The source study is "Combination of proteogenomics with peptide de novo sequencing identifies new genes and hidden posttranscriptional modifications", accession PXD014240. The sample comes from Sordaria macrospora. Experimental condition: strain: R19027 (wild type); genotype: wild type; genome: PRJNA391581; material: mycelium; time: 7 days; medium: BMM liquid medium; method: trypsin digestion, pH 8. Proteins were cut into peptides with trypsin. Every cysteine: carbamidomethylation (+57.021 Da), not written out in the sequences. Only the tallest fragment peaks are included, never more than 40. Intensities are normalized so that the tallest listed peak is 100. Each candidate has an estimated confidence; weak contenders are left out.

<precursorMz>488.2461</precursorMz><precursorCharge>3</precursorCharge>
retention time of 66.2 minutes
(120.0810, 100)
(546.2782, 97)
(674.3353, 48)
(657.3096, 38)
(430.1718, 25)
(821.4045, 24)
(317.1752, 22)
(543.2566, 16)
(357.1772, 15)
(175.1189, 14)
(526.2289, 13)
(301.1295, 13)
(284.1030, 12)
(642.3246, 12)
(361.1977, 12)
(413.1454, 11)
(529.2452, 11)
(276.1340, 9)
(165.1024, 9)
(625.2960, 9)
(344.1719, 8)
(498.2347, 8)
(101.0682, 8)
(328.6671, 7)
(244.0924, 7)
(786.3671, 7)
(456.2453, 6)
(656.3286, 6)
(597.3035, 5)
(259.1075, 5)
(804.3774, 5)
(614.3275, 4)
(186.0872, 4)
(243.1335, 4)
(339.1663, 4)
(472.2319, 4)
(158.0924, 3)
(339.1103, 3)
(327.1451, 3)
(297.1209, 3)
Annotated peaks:
immonium F 120.0810
y1-NH3 158.0924
y1 175.1189
internal QG 186.0872
internal EL 243.1335
internal NE 244.0924
internal FQ 276.1340
b2-NH3 284.1030
b2 301.1295
internal NEL-H2O 339.1663
y2-NH3 344.1719
internal NEL 357.1772
y2 361.1977
b3-NH3 413.1454
b3 430.1718
internal NELV 456.2453
y3-NH3 472.2319
b4-NH3 526.2289
b4 543.2566
y4 546.2782
a5 614.3275
b5-NH3 625.2960
b5 642.3246
y5-NH3 657.3096
y5 674.3353
y6-NH3 804.3774
y6 821.4045
Putative peptide: WNELVFQGQWR
Est. probability: 0.99
Theoretical neutral mass: 1461.7153 Da | Bonds covered: 8 of 10 | Protein match: Glutamate synthase [NADH] (SMACR_02431, A0A8S8ZNE8) | Organism: Sordaria macrospora | Residues whose order the peaks leave open: W1-N2, G8-Q9